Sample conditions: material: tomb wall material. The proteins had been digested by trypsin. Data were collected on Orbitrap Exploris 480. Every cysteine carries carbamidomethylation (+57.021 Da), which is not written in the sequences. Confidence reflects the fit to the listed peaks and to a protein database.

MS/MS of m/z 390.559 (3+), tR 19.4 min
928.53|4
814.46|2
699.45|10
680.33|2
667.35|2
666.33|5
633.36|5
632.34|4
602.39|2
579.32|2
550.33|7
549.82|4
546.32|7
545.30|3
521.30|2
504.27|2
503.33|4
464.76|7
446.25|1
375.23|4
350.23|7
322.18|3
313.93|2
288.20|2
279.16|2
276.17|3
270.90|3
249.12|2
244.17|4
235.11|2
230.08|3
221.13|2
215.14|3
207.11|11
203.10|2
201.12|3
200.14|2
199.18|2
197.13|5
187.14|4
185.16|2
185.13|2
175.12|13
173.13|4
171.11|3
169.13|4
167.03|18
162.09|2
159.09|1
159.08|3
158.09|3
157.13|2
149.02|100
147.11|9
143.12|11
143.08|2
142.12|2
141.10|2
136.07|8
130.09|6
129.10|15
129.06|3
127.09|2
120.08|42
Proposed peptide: AGINDPVKVTR - 0.99
Intensity explained: 16%
Bond coverage: 9 of 10
Observed mass: 1168.655 Da
Fragment ions:
- b2, 129.06
- y1-NH3, 158.09
- y1, 175.12
- y2, 276.17
- y6²⁺, 350.23
- y3, 375.23
- y8²⁺, 464.76
- y4, 503.33
- y9²⁺, 521.30
- y10²⁺, 549.82
- y5, 602.39
- y6, 699.45
- y8, 928.53